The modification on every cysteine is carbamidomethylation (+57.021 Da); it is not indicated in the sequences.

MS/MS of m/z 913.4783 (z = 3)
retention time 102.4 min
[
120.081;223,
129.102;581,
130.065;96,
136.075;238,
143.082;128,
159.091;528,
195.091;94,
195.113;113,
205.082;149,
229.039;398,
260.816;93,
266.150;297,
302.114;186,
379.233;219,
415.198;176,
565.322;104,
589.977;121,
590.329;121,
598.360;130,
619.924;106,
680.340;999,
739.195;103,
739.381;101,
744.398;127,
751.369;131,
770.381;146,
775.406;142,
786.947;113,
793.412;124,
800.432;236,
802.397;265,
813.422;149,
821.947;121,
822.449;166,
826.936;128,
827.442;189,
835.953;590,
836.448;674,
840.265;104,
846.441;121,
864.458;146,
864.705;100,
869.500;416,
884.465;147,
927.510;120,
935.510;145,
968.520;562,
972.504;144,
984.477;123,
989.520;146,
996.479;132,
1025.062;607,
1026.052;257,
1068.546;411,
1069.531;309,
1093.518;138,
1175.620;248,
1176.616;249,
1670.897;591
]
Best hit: KINELTGIKESDTGLAPPALWDLAAD
Match probability: 0.90
Mods: none; Molecular formula: C122H196N30O41; Calculated monoisotopic mass: 2737.4174 Da; Share of listed intensity explained: 53%; Bond coverage: 9 of 25; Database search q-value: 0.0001; Protein's organism: Homo sapiens; Neutral mass: 2737.413 Da
Annotated peaks: 159.09 is imm W, 205.08 is y2, 266.15 is int APP, 379.23 is int LAPP, 415.20 is int LWD, 598.36 is b5, 680.34 is int PPALWD, 800.43 is b15^2+, 826.94 is b16-18^2+, 827.44 is b16-17^2+, 835.95 is b16^2+, 836.45 is b16^2+ iso1, 869.50 is b8, 884.47 is b17^2+, 968.52 is b19^2+, 1025.06 is b20^2+, 1068.55 is y10, 1175.62 is b22^2+, 1670.90 is b16

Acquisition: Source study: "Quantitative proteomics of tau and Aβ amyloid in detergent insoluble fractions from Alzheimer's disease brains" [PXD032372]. The material is from Homo sapiens. The sample: material: frontal cortex; clinical group: Alzheimer's disease. Proteins were proteolysed with Lys-N. The peptide ions were fragmented by HCD; the mass spectrometer was Orbitrap Eclipse.